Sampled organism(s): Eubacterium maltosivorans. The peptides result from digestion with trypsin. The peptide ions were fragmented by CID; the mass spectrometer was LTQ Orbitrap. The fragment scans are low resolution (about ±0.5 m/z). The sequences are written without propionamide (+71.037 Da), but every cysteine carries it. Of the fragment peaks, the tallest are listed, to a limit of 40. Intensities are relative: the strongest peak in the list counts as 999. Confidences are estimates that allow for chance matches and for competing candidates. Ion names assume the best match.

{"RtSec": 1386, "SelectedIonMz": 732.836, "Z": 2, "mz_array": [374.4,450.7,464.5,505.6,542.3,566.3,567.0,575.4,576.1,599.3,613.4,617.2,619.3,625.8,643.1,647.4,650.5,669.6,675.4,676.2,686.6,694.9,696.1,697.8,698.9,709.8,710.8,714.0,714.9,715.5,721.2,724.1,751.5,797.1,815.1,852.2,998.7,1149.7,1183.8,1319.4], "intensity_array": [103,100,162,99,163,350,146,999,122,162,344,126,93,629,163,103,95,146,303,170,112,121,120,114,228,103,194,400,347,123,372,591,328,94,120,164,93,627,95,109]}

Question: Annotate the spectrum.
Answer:
mz,ion
575.4,y10++
625.8,y11++
1149.7,y10
724.1,parent-H2O++
613.4,b6
751.5,y6
675.4,y12++
852.2,y7
542.3,b5
464.5,y3
650.5,y5

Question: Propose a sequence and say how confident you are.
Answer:
1) DVTPEATTSVCDR (99%)

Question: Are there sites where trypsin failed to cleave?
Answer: None.

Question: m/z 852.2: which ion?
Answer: m/z 852.2 represents y7, namely the last 7 residues (TTSVCDR), charge 1+.

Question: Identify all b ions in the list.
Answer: b5 and b6.

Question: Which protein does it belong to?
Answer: MogA/MoaB family molybdenum cofactor biosynthesis protein (CPZ25_005550, A0A4P9C691), residues 79 to 91.